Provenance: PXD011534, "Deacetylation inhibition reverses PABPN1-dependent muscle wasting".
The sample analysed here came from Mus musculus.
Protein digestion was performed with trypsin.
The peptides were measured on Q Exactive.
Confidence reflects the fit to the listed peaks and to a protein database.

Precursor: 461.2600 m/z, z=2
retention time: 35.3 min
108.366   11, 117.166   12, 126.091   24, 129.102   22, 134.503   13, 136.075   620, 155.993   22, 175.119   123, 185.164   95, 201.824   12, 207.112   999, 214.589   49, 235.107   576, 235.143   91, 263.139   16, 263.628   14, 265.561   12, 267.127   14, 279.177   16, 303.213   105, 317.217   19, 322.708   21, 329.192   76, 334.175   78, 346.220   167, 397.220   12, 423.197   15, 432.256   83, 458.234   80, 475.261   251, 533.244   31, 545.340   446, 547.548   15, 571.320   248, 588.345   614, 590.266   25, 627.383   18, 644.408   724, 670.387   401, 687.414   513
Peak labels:
175.119,y1
346.220,y2
475.261,y3
588.345,y4
687.414,y5
235.107,b2
334.175,b3
329.192,y2-NH3
458.234,y3-NH3
571.320,y4-NH3
670.387,y5-NH3
207.112,a2
235.143,int(YV-CO)
263.139,int(YV)
136.075,immonium Y
Best candidate: AYVLEK(+43.01)R [very likely]
Modifications: carbamylation on K6; Theoretical neutral mass: 920.5080 Da; Cleavages seen: 5 of 6; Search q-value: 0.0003; Protein: Titin (Ttn, A2ASS6); Residues: 22295-22301